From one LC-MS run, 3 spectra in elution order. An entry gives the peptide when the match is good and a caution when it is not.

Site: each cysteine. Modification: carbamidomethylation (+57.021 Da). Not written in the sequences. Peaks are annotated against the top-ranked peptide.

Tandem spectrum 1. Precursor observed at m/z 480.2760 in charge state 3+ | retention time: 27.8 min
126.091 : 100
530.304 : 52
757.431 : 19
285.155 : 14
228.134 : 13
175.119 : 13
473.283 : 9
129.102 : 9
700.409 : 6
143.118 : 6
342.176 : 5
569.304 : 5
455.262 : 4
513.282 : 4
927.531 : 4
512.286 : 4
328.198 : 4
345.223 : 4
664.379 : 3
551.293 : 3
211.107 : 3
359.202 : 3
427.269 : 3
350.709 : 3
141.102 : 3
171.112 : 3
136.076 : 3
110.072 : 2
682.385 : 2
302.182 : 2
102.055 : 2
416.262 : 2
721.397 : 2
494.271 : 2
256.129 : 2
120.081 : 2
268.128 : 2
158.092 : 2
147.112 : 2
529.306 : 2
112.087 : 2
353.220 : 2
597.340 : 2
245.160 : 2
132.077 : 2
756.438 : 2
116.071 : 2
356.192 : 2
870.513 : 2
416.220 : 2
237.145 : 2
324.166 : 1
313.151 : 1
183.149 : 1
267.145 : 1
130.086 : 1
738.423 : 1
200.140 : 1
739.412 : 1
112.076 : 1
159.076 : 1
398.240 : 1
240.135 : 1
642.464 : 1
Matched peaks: imm. H at 110.072 | imm. R-NH3 at 112.087 | y1-NH3 at 158.092 | y1 at 175.119 | y7++ at 398.240 | y8++ at 455.262 | y4 at 512.286 | y6-H2O at 664.379 | b7-H2O at 739.412 | b7 at 757.431 | b8 at 870.513 | b9 at 927.531
Interpretation: TSNVKNLLGHISR
Assignment confidence: 0.98
Other candidates: none in contention
Precursor mass error: +0.7 ppm; Order taken from the database: T1-K5, H10-S12

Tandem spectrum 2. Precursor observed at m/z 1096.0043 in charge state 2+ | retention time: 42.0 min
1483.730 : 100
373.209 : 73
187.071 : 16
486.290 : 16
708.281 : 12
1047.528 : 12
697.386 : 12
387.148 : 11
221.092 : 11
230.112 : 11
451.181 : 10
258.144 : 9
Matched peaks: internal-GE at 187.071 | b2 at 221.092 | internal-TQ at 230.112 | y2-H2O at 258.144 | y3 at 373.209 | internal-PSSD at 387.148 | b4 at 451.181 | y4 at 486.290 | y6-NH3 at 697.386 | b6 at 708.281 | y14 at 1483.730
Interpretation: YGETQEPSSDPATNEVLPEK
Assignment confidence: 0.90
Other candidates: none in contention
Precursor mass error: -1.1 ppm; Order taken from the database: Y1-G2, E3-T4, Q5-E6, P7-V16, P18-K20

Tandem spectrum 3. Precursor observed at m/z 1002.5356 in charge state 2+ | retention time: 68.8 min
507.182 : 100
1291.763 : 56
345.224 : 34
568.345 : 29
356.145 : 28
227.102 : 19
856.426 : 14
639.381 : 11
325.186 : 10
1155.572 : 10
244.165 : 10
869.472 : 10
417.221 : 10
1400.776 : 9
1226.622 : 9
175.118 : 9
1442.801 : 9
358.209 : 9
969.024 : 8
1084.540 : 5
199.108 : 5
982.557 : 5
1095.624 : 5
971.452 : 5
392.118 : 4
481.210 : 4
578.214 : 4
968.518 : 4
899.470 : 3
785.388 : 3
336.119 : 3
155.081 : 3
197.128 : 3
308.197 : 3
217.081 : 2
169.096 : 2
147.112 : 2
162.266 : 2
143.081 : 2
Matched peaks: y1 at 175.118 | b7 at 856.426 | b8 at 971.452 | b9 at 1084.540 | b10 at 1155.572
Interpretation: [+42.0106]-MKNVNLNDLAVFTEVVR
Assignment confidence: 0.55
Other candidates: something unlisted - 0.45

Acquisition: enzyme=trypsin. Instrument | Q Exactive.